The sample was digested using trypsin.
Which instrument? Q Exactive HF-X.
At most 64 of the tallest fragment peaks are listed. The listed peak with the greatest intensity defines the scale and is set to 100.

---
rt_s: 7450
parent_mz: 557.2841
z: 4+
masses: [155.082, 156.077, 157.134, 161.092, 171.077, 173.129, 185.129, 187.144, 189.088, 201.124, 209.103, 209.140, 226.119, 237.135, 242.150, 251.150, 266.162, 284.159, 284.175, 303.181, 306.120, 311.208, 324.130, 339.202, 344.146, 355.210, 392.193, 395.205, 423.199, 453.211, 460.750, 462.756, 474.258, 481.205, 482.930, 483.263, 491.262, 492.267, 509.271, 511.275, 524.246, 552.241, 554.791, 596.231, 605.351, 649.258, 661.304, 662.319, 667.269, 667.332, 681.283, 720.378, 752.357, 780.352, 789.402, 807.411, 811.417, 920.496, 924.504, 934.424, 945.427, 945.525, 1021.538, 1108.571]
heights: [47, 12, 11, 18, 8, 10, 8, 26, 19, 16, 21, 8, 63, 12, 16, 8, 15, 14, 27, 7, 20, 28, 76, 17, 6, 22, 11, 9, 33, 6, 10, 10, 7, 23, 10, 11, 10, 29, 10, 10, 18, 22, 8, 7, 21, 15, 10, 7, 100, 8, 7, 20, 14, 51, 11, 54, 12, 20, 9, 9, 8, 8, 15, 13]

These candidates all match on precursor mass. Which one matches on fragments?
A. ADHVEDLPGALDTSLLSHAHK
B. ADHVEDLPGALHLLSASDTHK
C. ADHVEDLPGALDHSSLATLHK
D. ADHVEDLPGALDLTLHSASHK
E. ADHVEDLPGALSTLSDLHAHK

E, i.e. ADHVEDLPGALSTLSDLHAHK.

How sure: very high, 99%
Peak labels:
y2	284.18
y3	355.21
y4	492.27
y5	605.35
y5^2+	303.18
y6	720.38
y7	807.41
y8	920.50
y8^2+	460.75
y9	1021.54
y9^2+	511.28
y10	1108.57
y10^2+	554.79
y14^3+	482.93
b3	324.13
b4	423.20
b5	552.24
b6	667.27
b7	780.35
b9	934.42
y2-H2O	266.16
y4-H2O	474.26
y7-H2O	789.40
y7-H2O^2+	395.21
b3-H2O	306.12
b6-H2O	649.26
a5	524.25
a7	752.36
PG internal	155.08
AL-CO internal	157.13
ST-CO internal	161.09
ST-H2O internal	171.08
LS-CO internal	173.13
AL internal	185.13
ST internal	189.09
LS internal	201.12
HA internal	209.10
HV-CO internal	209.14
PGA internal	226.12
HV internal	237.14
GAL internal	242.15
LH internal	251.15
LPGA internal	339.20
VED internal	344.15
SDLH internal	453.21
DHVE internal	481.21
y14^3+ isotope	483.26